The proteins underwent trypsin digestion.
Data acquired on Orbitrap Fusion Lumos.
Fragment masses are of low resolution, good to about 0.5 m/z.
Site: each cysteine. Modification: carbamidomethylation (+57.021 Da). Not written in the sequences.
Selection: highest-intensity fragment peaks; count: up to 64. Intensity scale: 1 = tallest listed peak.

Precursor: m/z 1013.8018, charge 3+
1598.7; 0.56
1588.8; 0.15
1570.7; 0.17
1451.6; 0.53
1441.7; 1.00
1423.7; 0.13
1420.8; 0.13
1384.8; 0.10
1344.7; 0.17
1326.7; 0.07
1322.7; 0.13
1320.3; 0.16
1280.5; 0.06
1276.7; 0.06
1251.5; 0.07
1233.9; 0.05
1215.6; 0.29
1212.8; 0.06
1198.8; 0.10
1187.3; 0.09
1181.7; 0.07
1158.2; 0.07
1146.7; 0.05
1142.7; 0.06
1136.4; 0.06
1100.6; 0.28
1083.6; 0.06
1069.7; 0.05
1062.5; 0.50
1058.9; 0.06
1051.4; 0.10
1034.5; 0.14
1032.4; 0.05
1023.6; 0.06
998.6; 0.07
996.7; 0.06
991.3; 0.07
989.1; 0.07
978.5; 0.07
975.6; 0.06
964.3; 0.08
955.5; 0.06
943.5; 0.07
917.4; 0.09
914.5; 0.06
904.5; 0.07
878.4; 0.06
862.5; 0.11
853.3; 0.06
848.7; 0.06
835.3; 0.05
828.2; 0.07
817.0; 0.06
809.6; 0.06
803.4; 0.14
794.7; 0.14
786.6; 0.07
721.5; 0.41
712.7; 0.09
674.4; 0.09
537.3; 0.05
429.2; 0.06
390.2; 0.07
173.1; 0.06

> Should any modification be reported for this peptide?
No reportable modification.

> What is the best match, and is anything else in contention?
SLAESEMRSAPYEFPEDSPIEQLEER
ID confidence: almost certain

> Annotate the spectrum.
a2	173.1
y5	674.4
y12^2	721.5
y13^2	794.7
y6	803.4
b8	904.5
y23-H2O^3	917.4
a10	1034.5
b10 or b19^2	1062.5
y9-NH3	1083.6
y9	1100.6
y19^2	1146.7
y10	1215.6
y21^2	1276.7
y22^2	1320.3
b12	1322.7
y11-H2O	1326.7
y11	1344.7
y23^2	1384.8
y12	1441.7
b13	1451.6
y13-H2O or a14	1570.7
y13	1588.8
b14	1598.7

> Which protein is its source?
AMP deaminase (AMPD2, A0A6J0ULL4), residues 76 to 101.